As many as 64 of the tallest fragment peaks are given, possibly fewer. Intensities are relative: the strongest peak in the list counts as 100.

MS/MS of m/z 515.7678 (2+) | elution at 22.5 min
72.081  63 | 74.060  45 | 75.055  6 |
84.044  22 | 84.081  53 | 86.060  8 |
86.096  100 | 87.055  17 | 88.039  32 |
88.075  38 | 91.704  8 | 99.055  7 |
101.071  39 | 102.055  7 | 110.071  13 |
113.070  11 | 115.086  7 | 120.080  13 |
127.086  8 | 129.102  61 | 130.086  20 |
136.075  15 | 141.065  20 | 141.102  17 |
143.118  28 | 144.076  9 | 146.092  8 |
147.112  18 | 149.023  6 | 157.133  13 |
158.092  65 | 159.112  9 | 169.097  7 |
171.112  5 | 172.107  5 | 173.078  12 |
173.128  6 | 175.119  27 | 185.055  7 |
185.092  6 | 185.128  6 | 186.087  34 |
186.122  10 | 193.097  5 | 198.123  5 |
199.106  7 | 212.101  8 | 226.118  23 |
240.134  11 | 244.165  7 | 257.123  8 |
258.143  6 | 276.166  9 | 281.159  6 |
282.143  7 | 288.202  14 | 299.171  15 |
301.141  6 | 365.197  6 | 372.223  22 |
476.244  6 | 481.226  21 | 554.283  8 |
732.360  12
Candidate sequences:
1. NAINNSEIR (0.30)
Measured neutral mass: 1029.521 Da
Peak identities:
86.096: immonium L/I
158.092: a2
186.087: b2
175.119: y1
84.044: immonium E-H2O
87.055: a1
299.171: b3
288.202: y2
732.360: y6
282.143: b3-NH3
102.055: immonium E
281.159: b3-H2O

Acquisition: Experimental condition: genotype: wild type. The proteins underwent trypsin digestion. Fragment ions were generated by HCD.